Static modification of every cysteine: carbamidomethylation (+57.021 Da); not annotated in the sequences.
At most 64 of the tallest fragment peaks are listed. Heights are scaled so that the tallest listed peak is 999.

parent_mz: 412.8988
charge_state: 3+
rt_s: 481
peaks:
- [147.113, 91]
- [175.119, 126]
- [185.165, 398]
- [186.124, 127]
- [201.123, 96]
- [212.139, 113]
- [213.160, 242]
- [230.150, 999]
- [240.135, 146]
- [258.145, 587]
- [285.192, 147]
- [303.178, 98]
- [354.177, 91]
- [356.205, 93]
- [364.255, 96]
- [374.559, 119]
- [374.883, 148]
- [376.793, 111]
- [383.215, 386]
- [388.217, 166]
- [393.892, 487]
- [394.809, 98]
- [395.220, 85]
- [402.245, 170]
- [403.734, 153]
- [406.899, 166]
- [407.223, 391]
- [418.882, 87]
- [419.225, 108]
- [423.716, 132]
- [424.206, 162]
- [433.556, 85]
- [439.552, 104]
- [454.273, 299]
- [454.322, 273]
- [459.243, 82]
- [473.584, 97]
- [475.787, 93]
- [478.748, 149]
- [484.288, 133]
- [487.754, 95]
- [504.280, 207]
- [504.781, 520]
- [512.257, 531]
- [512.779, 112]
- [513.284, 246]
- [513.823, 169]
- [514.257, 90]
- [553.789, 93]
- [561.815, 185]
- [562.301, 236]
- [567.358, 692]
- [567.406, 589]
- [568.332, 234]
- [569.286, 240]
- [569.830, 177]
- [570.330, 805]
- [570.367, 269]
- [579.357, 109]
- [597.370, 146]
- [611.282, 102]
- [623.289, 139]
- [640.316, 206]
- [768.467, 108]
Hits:
1. LK[+114.0429]QLQEAHR, 99%
PTMs: a diglycine remnant of ubiquitin on K2 | Elemental formula: C52H89N19O16 | Theoretical neutral mass: 1235.6735 Da | Cleavages seen: 6 of 8 | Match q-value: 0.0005 | Taxon: Homo sapiens | Neutral mass: 1235.675 Da
Fragment assignments:
m/z 175.12: y1
m/z 383.22: y3
m/z 512.26: y4
m/z 640.32: y5
m/z 562.30: y8(2+)
m/z 484.29: b3
m/z 597.37: b4
m/z 623.29: y5-NH3
m/z 553.79: y8-NH3(2+)
m/z 579.36: b4-H2O
m/z 419.23: b6-NH3(2+)
m/z 406.90: parent-H2O(3+)
m/z 407.22: parent-NH3(3+)

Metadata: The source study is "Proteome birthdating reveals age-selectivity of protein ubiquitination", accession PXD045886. Source organism: Homo sapiens. The sample: treatment: vehicle (DMSO). Cleaved with trypsin. Mass spectrometer Orbitrap Fusion Lumos, fragmentation HCD.